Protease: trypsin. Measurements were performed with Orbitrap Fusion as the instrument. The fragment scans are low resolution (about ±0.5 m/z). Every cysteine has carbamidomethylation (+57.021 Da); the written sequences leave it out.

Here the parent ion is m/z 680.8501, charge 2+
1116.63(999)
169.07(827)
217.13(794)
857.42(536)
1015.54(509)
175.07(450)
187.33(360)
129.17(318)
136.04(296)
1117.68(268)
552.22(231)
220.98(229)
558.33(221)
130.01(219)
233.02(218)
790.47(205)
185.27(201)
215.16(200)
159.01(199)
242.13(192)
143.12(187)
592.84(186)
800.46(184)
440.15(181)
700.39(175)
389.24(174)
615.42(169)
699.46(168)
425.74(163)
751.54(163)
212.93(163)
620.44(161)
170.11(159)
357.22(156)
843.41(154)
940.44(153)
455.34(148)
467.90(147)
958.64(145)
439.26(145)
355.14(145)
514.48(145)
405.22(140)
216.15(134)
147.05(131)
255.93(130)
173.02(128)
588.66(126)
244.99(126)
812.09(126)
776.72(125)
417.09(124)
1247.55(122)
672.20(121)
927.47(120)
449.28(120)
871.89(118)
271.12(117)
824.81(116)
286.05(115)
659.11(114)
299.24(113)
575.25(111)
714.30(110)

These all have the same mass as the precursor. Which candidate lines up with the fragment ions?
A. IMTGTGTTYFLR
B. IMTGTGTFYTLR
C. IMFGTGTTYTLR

Best fit: B
b and y ion matches: 10 for A, 12 for B and 8 for C.

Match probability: 99%
Peak identities: 136.04 -> imm Y, 175.07 -> y1, 217.13 -> a2, 244.99 -> b2, 271.12 -> y2-NH3, 389.24 -> y3, 552.22 -> y4, 699.46 -> y5, 800.46 -> y6, 857.42 -> y7, 940.44 -> y8-H2O, 958.64 -> y8, 1015.54 -> y9, 1116.63 -> y10, 1117.68 -> y10 isotope, 1247.55 -> y11